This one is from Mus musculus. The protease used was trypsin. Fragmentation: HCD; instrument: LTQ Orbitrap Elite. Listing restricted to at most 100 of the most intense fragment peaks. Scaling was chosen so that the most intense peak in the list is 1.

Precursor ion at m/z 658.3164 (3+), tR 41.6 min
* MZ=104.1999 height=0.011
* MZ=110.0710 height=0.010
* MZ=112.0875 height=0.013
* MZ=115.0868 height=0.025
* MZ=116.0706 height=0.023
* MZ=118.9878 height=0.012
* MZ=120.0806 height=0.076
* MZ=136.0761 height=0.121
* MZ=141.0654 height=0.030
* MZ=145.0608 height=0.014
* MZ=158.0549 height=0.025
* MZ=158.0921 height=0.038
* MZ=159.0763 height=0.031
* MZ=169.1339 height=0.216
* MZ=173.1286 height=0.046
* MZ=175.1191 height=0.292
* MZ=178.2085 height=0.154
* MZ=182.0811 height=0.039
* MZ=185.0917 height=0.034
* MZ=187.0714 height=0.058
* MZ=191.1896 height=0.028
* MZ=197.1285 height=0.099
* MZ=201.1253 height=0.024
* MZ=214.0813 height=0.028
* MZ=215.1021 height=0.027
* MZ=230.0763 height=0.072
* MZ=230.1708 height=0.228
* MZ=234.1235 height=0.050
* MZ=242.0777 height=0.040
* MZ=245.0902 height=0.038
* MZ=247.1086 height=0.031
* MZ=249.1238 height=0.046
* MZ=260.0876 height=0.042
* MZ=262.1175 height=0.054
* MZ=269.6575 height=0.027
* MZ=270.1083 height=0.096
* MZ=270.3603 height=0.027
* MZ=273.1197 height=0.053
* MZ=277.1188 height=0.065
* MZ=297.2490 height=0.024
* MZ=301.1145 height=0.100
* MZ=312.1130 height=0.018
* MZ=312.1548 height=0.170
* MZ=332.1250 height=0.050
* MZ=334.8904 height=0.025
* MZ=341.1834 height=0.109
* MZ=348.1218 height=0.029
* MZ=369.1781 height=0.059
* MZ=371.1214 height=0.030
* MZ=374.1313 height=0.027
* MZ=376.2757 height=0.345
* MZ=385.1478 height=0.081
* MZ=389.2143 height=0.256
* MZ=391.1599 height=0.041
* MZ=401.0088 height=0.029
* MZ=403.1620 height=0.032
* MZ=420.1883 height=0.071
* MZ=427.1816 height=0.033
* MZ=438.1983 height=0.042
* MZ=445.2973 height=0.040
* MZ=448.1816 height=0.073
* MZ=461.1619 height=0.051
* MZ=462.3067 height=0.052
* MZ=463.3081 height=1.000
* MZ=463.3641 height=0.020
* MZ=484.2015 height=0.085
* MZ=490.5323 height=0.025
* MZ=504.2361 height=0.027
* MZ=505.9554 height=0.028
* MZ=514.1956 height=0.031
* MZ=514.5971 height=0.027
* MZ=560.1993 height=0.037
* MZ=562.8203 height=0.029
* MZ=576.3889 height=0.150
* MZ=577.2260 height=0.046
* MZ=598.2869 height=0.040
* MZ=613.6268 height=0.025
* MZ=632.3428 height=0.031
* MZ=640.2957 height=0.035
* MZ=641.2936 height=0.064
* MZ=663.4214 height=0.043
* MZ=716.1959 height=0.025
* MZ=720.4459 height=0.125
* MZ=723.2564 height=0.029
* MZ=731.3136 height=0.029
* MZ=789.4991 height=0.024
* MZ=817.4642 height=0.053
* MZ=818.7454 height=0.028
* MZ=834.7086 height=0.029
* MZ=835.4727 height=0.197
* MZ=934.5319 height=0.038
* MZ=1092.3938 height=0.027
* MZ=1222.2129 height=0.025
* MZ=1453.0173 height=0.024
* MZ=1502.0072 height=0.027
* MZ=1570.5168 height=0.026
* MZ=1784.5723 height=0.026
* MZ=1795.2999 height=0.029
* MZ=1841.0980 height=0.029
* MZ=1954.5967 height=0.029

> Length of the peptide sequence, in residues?
Residue count: 16.

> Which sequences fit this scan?
- ADNFEYSDPVDGSISK[TMT6plex] - very strong

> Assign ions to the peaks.
y2 (463.3081), y1 (376.2757), intact tag (230.1708), y6 (835.4727), int DPV (312.1548), y3 (576.3889), y5 (720.4459), imm(Y) (136.0761), b3 (301.1145), imm(F) (120.0806), b4 (448.1816), a4 (420.1883), int PVDG (369.1781), b2 (187.0714), y6-H2O (817.4642), a3 (273.1197), b5 (577.2260), y4 (663.4214), int DGS (260.0876), int NFE (391.1599), int DGS-H2O (242.0777), y2-H2O (445.2973), b5-NH3 (560.1993), int DPVD (427.1816), a2 (159.0763), b6-NH3 (723.2564)

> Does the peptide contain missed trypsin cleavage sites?
None present.